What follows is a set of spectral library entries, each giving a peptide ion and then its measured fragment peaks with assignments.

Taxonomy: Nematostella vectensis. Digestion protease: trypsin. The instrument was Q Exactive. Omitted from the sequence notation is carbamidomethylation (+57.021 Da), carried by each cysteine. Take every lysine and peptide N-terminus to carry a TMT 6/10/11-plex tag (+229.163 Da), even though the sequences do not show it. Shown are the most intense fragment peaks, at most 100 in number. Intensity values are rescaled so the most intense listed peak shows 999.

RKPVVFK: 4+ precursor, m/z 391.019
110.071, 261; 120.080, 442 "Imm-F"; 149.023, 79; 169.133, 85; 175.118, 24;
176.159, 74; 188.159, 48; 193.638, 64 "b(1)^2"; 197.128, 58; 217.132, 29;
227.633, 172; 230.169, 650 "cleaved tag"; 236.100, 57; 241.631, 48; 247.195, 30;
252.963, 38; 256.148, 47; 256.192, 25; 266.173, 30; 273.175, 22;
273.211, 24; 290.548, 23; 303.222, 23; 313.242, 27; 313.559, 58;
319.195, 57; 330.268, 23; 345.195, 99; 359.247, 22 "y(1)-17"; 363.251, 30;
366.215, 22; 367.227, 179; 373.180, 40; 375.270, 33; 376.274, 999 "y(1)";
386.265, 26 "b(1)"; 401.603, 27; 402.290, 33; 407.280, 23; 412.279, 26 "b(3)-17^2";
433.258, 24; 436.953, 49; 454.260, 35; 467.980, 24; 468.268, 30;
468.312, 265; 473.327, 21; 482.253, 82; 484.299, 48; 489.784, 32;
497.350, 49; 522.338, 29; 523.340, 33 "y(2)"; 540.845, 36; 579.398, 28;
584.881, 26 "b(6)-17^2"; 586.398, 24; 620.393, 43; 655.422, 67; 658.377, 25;
665.389, 26; 675.373, 27; 693.385, 23; 698.503, 102; 714.528, 21;
715.531, 398 "a(2)"; 721.479, 22 "y(4)"; 726.498, 642 "b(2)-17"; 742.524, 559; 780.527, 211;
818.528, 68 "y(5)"; 840.577, 56 "b(3)"; 853.525, 87; 894.550, 23; 894.624, 315;
911.651, 498 "a(4)"; 912.562, 337; 922.547, 496; 922.620, 385 "b(4)-17"; 939.645, 129 "b(4)";
940.557, 271; 1010.718, 303 "a(5)"; 1021.686, 125 "b(5)-17"; 1037.612, 33; 1038.714, 146 "b(5)";
1045.675, 814; 1056.723, 24; 1157.786, 55 "a(6)"; 1185.777, 49 "b(6)"; 1202.810, 34;
1203.792, 222; 1243.811, 169; 1248.837, 23; 1274.791, 41; 1314.862, 51;
1331.886, 136; 1373.897, 27; 1403.922, 779; 1431.913, 41; 1460.941, 47
Certainty: near certain

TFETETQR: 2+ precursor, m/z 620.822
101.071, 155 "Imm-Q"; 102.055, 173 "Imm-E"; 110.071, 286; 112.050, 64; 112.087, 141 "Imm-R-17";
115.086, 93; 116.071, 171; 133.043, 49; 136.075, 99; 140.047, 51;
155.081, 50; 157.108, 38 "y(1)-18"; 158.092, 196 "y(1)-17"; 158.135, 69; 163.783, 34;
167.081, 54; 167.667, 34; 168.833, 34; 169.133, 37; 173.149, 59;
175.119, 999 "y(1)"; 176.159, 139; 176.630, 33; 181.366, 35; 185.091, 36;
186.153, 51; 188.159, 189; 193.639, 50; 210.025, 70; 213.086, 51;
226.066, 37; 226.118, 49; 230.113, 57; 230.170, 873 "cleaved tag"; 232.140, 37;
244.163, 36; 247.196, 108; 248.180, 408; 252.097, 48; 268.140, 72;
272.170, 69; 279.681, 176; 286.150, 106 "y(2)-17"; 287.192, 70; 301.207, 37;
303.176, 68 "y(2)"; 303.222, 96 "a(1)"; 331.217, 222 "b(1)"; 344.212, 42; 370.171, 58;
376.274, 161; 387.197, 97 "y(3)-17"; 394.657, 37; 404.224, 227 "y(3)"; 410.367, 33;
451.725, 42; 460.203, 36 "internal TETQ"; 463.306, 95; 478.284, 95 "b(2)"; 514.285, 40;
525.311, 42; 579.332, 64 "a(3)"; 585.290, 49; 585.949, 86; 591.287, 371;
591.621, 145; 591.815, 37; 598.807, 348; 605.961, 98; 607.328, 366 "b(3)";
611.816, 211 "parent-18^2"; 613.314, 37; 630.306, 46; 630.339, 678; 634.316, 179 "y(5)";
661.805, 36; 680.378, 82 "a(4)"; 690.363, 50 "b(4)-18"; 708.374, 201 "b(4)"; 716.320, 45;
722.388, 47; 763.351, 76 "y(6)"; 797.718, 47; 809.420, 195 "a(5)"; 819.402, 51 "b(5)-18";
819.949, 93; 837.417, 419 "b(5)"; 894.436, 93; 910.418, 250 "y(7)"; 920.453, 60 "b(6)-18";
938.460, 137 "b(6)"; 955.490, 57; 1011.468, 183; 1039.474, 145; 1041.485, 55;
1065.482, 127; 1068.490, 61; 1082.517, 125; 1083.507, 855; 1230.523, 61
Certainty: near certain